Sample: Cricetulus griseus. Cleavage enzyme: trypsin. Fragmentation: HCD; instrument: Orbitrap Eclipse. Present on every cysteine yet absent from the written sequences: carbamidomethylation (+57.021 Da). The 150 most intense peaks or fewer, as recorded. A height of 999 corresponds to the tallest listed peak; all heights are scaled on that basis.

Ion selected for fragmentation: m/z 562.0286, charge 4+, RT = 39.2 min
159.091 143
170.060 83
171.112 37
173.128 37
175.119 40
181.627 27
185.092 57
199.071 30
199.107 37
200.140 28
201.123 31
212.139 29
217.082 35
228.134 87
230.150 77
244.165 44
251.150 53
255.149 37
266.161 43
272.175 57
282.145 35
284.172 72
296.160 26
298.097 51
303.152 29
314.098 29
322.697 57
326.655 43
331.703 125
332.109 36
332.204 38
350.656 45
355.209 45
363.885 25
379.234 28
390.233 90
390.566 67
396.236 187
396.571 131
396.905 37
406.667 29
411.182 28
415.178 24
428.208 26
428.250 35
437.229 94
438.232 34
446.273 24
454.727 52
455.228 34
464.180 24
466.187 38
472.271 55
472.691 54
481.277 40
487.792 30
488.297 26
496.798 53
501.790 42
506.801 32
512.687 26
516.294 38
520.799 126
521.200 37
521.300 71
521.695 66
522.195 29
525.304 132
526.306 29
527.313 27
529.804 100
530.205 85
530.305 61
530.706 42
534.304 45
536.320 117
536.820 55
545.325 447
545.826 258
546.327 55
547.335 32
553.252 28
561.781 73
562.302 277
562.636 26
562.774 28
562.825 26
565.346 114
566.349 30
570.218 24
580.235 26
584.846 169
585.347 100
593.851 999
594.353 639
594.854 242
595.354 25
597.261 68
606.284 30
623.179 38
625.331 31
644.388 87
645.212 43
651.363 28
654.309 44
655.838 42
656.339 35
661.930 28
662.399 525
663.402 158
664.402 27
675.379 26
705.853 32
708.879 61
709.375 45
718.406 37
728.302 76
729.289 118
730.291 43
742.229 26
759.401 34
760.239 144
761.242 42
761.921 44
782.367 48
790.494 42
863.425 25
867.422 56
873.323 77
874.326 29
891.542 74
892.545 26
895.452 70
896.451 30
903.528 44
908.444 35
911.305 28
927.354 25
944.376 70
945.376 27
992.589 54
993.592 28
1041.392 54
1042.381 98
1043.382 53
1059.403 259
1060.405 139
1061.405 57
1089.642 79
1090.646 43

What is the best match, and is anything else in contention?
WLHCMTDDPPTTKPPIAHK, probability 99%

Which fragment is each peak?
y11(2+)	593.851
y11(2+) M+1	594.353
y6	662.399
y10(2+)	545.325
b8	1059.403
y10(2+) M+1	545.826
y11(2+) M+2	594.854
y11(3+)	396.236
y11-18(2+)	584.846
y6 M+1	663.402
imm. W	159.091
b8 M+1	1060.405
int(PPTTK)	525.304
y11(3+) M+1	396.571
y6(2+)	331.703
y10-18(2+)	536.320
y5	565.346
y11-18(2+) M+1	585.347
b3	437.229
b8(2+)	530.205
y10	1089.642
int(TK)	230.150
b5	728.302
y8	891.542
y2	284.172
b7	944.376
b4	597.261
y13(2+)	708.879
b8 M+2	1061.405
a2	272.175
y10(2+) M+2	546.327
y10-18(2+) M+1	536.820
y9	992.589
b7(2+)	472.691
b8-18	1041.392
y9(2+)	496.798
int(LH)	251.150
int(HC)	298.097
y13(2+) M+1	709.375
y3	355.209
y10 M+1	1090.646
y2-18	266.161
y7	790.494
b8(2+) M+1	530.706
int(PPIAH)	516.294
y6(2+) M+1	332.204
int(PT)	199.107
b8-18(2+)	521.200
y11(3+) M+2	396.905
int(PT-28)	171.112
int(TDD)	332.109
int(TD)	217.082
int(PTTK)	428.250
b3 M+1	438.232
y14(2+)	759.401
int(TD-18)	199.071
y5 M+1	566.349
y9-18(2+)	487.792
int(TDD-18)	314.098
int(PPTTK) M+1	526.306
int(TK-18)	212.139
int(PPIA)	379.234
y9 M+1	993.592
int(LHC)	411.182
y12(2+)	651.363
y6 M+2	664.402
b7 M+1	945.376
y8 M+1	892.545
int(PPT)	296.160
y9-18(2+) M+1	488.297
y10(3+)	363.885
y11(2+) M+3	595.354
b6(2+)	415.178
y8(2+)	446.273